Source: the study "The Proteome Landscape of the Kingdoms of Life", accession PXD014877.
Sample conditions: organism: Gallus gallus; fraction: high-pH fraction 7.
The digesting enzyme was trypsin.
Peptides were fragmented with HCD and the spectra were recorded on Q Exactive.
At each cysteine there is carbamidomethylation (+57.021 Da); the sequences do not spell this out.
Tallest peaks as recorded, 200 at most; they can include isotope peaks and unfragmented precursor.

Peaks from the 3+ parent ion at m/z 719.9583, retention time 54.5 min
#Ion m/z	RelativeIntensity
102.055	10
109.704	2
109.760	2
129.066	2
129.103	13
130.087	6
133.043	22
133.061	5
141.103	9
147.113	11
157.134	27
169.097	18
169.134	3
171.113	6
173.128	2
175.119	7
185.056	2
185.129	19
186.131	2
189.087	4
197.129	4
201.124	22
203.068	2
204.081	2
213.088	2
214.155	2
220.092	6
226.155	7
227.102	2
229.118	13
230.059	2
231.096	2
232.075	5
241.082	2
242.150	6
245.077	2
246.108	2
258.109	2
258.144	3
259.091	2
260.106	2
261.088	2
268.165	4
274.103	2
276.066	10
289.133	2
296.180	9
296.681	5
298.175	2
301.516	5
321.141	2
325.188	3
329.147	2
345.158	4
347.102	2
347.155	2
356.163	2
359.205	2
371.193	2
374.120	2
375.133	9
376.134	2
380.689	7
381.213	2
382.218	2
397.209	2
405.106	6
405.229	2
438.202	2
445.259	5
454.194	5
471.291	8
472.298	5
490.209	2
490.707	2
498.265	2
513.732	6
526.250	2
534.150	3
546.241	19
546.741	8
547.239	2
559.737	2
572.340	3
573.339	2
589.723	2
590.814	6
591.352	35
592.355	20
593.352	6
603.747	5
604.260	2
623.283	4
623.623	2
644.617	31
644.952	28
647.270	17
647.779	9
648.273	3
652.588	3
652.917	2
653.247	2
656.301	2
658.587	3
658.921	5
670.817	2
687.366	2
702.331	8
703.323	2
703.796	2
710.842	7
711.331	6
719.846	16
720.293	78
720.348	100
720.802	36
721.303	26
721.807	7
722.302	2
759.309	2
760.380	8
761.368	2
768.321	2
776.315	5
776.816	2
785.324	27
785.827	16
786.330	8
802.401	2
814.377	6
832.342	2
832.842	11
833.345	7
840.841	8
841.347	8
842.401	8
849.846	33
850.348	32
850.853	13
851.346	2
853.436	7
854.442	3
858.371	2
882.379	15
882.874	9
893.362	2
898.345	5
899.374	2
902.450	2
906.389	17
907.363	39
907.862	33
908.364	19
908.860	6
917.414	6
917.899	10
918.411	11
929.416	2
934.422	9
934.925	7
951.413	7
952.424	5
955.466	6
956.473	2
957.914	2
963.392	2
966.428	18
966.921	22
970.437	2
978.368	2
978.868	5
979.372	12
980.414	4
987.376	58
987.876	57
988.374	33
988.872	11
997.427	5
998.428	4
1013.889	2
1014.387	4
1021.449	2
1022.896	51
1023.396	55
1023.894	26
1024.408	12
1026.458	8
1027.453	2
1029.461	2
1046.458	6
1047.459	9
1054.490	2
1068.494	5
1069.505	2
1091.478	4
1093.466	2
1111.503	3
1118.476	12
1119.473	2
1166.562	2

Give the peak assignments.
175.12 y1; 445.26 y4; 760.38 y7; 380.69 y7(2+); 438.20 y8(2+); 1091.48 y10; 546.24 y10(2+); 603.75 y11(2+); 647.27 y12(2+); 785.32 y14(2+); 849.85 y15(2+); 907.36 y16(2+); 987.38 y17(2+); 658.59 y17(3+); 1022.90 y18(2+); 185.13 b2; 345.16 b3; 858.37 y8-NH3; 776.32 y14-H2O(2+); 840.84 y15-H2O(2+); 898.35 y16-H2O(2+); 978.37 y17-H2O(2+); 978.87 y17-NH3(2+); 1013.89 y18-H2O(2+); 1014.39 y18-NH3(2+); 157.13 a2; 347.10 int ACD; 374.12 int DEE; 405.11 int CDE; 534.15 int CDEE; 102.06 immonium E; 133.04 immonium C(cam); 186.13 b2+i; 546.74 y10(2+)+i; 547.24 y10(2+)+2i; 658.92 y17(3+)+i; 776.82 y14-H2O(2+)+i; 785.83 y14(2+)+i; 786.33 y14(2+)+2i; 841.35 y15-H2O(2+)+i; 850.35 y15(2+)+i; 850.85 y15(2+)+2i; 907.86 y16(2+)+i; 908.36 y16(2+)+2i; 908.86 y16(2+)+3i; 987.88 y17(2+)+i; 988.37 y17(2+)+2i; 988.87 y17(2+)+3i; 1023.40 y18(2+)+i; 1023.89 y18(2+)+2i

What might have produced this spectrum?
IACDEEFSDSEDEGEGGRR - 0.99
Apparently also in the isolation window: TPPHTSSDSSLEDDDTPVQK (3+, m/z 719.33): 147.11 y1; 471.29 y4; 572.34 y5; 687.37 y6; 997.43 b10; 1046.46 y9